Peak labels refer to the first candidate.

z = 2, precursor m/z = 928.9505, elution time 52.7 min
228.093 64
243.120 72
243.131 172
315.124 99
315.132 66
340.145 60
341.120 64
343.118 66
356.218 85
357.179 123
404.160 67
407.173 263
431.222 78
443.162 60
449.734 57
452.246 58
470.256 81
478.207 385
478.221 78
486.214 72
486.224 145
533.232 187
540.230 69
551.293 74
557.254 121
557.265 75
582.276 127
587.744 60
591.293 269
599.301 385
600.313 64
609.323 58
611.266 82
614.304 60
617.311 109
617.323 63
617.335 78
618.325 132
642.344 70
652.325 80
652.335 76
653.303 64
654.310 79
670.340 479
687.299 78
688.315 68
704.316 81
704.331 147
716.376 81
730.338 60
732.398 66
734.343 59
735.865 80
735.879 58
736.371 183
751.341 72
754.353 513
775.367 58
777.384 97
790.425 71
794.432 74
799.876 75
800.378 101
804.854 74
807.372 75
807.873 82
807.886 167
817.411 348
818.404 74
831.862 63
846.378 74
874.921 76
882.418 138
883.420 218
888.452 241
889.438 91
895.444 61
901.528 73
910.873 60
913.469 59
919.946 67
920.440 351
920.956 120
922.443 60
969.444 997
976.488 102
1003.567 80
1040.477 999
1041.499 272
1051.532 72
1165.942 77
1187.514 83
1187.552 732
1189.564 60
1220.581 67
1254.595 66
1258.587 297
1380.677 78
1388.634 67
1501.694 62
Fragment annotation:
b2 243.13
int. NEA 315.13
b3 356.22
int. EIN 357.18
y3 407.17
b4-18 452.25
b4 470.26
y4 478.21
b5-17 582.28
y5 591.29
b5 599.30
a6 642.34
b6-18 652.34
b6-17 653.30
b6 670.34
y13^2+ 751.34
y6 754.35
b7-17 800.38
y14^2+ 807.89
b7 817.41
y7 882.42
b8 888.45
prec-18^2+ 919.95
prec-17^2+ 920.44
y8 969.44
y9 1040.48
y10 1187.55
y11 1258.59
y13 1501.69
Possible sequences:
1. IEINEAFASQYLACER | almost certain, 99%
Formula: C81H125N21O27S | Calculated monoisotopic mass: 1855.8774 Da | Precursor error: +4.8 ppm | Intensity explained: 57% | Bond coverage: 12 of 15 | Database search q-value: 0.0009 | Protein match: 3-ketoacyl-CoA thiolase (NEF87_001581, A0ABY6HP46) | Taxon: Candidatus Lokiarchaeum | Neutral mass: 1855.886 Da

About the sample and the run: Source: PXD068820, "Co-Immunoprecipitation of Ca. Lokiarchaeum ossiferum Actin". This one is from Candidatus Lokiarchaeum ossiferum. The sample: material: formaldehyde-crosslinked cell lysate; treatment: anti-Lokiactin antibody pull-down; extract: immunoprecipitation, on-bead digest. Protein cleavage by trypsin. Instrument: timsTOF HT.